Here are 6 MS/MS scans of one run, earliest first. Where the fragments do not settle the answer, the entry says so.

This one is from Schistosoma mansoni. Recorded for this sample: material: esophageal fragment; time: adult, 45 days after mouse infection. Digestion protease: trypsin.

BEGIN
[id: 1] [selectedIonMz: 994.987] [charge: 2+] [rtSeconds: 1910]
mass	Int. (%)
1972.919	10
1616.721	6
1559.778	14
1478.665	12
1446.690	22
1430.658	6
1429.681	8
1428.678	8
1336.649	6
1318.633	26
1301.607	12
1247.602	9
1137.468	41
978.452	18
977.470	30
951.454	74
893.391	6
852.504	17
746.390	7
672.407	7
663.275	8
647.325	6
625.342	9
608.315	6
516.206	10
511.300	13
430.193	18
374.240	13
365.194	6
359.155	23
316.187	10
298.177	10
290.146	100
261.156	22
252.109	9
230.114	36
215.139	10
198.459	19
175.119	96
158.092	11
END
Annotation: 261.156 (y2 +NK), 374.240 (y3 +L), 511.300 (y4 +H), 625.342 (y5 +N), 852.504 (y7 +KV), 1247.602 (y10 +EE[Cation:Na]D), 1318.633 (y11 +A), 1446.690 (y12 +Q), 1559.778 (y13 +L), 230.114 (b2 +TQ), 359.155 (b3 +E), 430.193 (b4 +A), 1137.468 (b10), 1478.665 (b13 +KVN), 608.315 (y5-NH3), 1301.607 (y11-NH3), 1428.678 (y12-H2O), 1429.681 (y12-NH3), 252.109 (NH internal), 365.194 (NHL internal)
ID: TQEALQAEEDKVNHLNK + a sodium ion in place of a proton (+21.982 Da) (site open)
Posterior probability: 0.90

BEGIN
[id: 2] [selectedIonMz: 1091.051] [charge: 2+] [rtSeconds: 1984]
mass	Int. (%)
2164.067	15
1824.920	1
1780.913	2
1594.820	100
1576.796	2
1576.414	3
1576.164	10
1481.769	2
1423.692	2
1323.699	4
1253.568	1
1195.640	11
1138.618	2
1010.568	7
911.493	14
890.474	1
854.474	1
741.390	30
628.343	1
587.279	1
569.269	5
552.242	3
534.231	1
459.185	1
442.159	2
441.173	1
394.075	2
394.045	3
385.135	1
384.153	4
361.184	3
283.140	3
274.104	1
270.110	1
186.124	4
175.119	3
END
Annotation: 175.119 (y1 +R), 361.184 (y3 +GE), 628.343 (y6 +GPI), 741.390 (y7 +P[Oxidation]), 854.474 (y8 +L), 911.493 (y9 +G), 1010.568 (y10 +V), 1138.618 (y11 +Q), 1195.640 (y12 +G), 1323.699 (y13 +Q), 1481.769 (y15 +GT), 1594.820 (y16 +P[Oxidation]), 890.474 (y18++ +GK), 459.185 (b5), 587.279 (b6 +K), 1576.796 (y16-H2O), 270.110 (b3-NH3), 384.153 (b4-H2O), 385.135 (b4-NH3), 441.173 (b5-H2O), 442.159 (b5-NH3), 569.269 (b6-H2O), 1253.568 (b13-NH3), 1423.692 (b15-NH3), 186.124 (GK internal), 274.104 (GTD internal)
ID: QGTDGKP[Oxidation]GTQGQVGLP[Oxidation]GPIGER
Posterior probability: 0.75

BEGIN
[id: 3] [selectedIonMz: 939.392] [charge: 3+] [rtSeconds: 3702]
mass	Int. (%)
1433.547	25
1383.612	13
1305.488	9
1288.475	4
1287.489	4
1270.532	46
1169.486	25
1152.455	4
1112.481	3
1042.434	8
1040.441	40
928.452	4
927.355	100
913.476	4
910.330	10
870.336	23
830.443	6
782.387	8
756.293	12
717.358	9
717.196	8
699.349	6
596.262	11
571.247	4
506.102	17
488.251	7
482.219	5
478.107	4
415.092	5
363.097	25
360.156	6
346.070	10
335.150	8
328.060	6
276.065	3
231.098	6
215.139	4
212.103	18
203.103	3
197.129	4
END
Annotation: 335.150 (y2 +C[Carbamidomethyl]R), 482.219 (y3 +F), 596.262 (y4 +N), 756.293 (y5 +C[Carbamidomethyl]), 870.336 (y6 +N), 927.355 (y7 +G), 1040.441 (y8 +L), 1169.486 (y9 +E), 1270.532 (y10 +T), 1383.612 (y11 +I), 346.070 (b3 +C[Pyro-carbamidomethyl]SD), 506.102 (b4 +C[Carbamidomethyl]), 717.196 (b6 +PN), 1305.488 (b11), 1433.547 (b12 +Q), 910.330 (y7-NH3), 1152.455 (y9-NH3), 328.060 (b3-H2O), 1287.489 (b11-H2O), 478.107 (a4), 197.129 (IT-H2O internal), 203.103 (TE-CO internal), 212.103 (PN internal), 215.139 (IT internal), 231.098 (TE internal), 276.065 (DC[Carbamidomethyl] internal), 360.156 (PFD internal), 363.097 (SDC[Carbamidomethyl] internal), 488.251 (PFDK internal), 699.349 (PNPFDK internal), 717.358 (PFDKTQ internal)
ID: C[Pyro-carbamidomethyl]SDC[Carbamidomethyl]PNPFDKTQITELGNC[Carbamidomethyl]NFC[Carbamidomethyl]R
Posterior probability: 0.70

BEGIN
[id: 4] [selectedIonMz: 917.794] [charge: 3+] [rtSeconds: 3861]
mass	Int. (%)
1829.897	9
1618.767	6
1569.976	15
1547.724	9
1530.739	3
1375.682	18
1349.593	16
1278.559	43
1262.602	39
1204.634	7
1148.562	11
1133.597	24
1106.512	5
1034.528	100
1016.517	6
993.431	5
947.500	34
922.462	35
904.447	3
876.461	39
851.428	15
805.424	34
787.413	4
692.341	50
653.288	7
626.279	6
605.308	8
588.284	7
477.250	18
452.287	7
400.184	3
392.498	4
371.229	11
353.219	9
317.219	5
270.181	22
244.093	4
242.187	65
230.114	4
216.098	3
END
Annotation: 317.219 (y3 +GIK), 477.250 (y4 +C[Carbamidomethyl]), 605.308 (y5 +Q), 692.341 (y6 +S), 805.424 (y7 +L), 876.461 (y8 +A), 947.500 (y9 +A), 1034.528 (y10 +S), 1133.597 (y11 +V), 1204.634 (y12 +A), 1829.897 (y19), 270.181 (b2 +[Carbamidomethyl]-VL), 371.229 (b3 +T), 851.428 (b7), 922.462 (b8 +A), 1148.562 (b10 +PE), 1262.602 (b12 +GG), 1375.682 (b13 +I), 1547.724 (b15 +GD), 1618.767 (b16 +A), 588.284 (y5-NH3), 787.413 (y7-H2O), 1016.517 (y10-H2O), 353.219 (b3-H2O), 452.287 (b4-H2O), 904.447 (b8-H2O), 242.187 (a2), 216.098 (SQ internal), 230.114 (SAA internal), 244.093 (EGG internal)
ID: [Carbamidomethyl]-VLTVEDHAPEGGIGDAVSAALSQC[Carbamidomethyl]GIK
Posterior probability: 0.70

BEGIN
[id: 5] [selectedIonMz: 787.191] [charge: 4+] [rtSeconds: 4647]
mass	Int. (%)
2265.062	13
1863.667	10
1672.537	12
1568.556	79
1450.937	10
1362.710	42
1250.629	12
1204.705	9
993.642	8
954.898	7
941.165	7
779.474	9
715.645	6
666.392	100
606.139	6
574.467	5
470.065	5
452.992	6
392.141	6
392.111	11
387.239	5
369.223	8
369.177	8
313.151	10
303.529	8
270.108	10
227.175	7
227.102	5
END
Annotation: 369.223 (y3 +PPR), 666.392 (y6 +PIS), 779.474 (y7 +L), 1204.705 (y11), 227.175 (b2 +LI), 1362.710 (b10), 227.102 (PE internal), 270.108 (PGD internal), 313.151 (PSQ internal), 369.177 (PGDV internal)
ID: LIWYYRQPEIPGDVPIPSQLLPISPPR picked at isotope +1
Posterior probability: 0.60

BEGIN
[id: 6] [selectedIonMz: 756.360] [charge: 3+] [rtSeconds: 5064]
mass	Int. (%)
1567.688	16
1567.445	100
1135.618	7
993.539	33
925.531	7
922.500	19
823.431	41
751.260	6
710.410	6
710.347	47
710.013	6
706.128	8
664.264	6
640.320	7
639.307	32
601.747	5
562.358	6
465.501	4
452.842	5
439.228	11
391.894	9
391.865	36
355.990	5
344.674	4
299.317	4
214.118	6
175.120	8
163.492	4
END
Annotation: 175.120 (y1 +R), 439.228 (y3 +YT), 639.307 (y5 +AE), 710.347 (y6 +A), 823.431 (y7 +L), 922.500 (y8 +V), 993.539 (y9 +A), 1135.618 (y11 +AA), 214.118 (AAA internal)
ID: N[Deamidated]GSMGGMNPAAAAAAAVLAAEYTR picked at isotope +1
Posterior probability: 0.75
Not ruled out: NGSMGGMN[Deamidated]PAAAAAAAVLAAEYTR picked at isotope +1, 0.15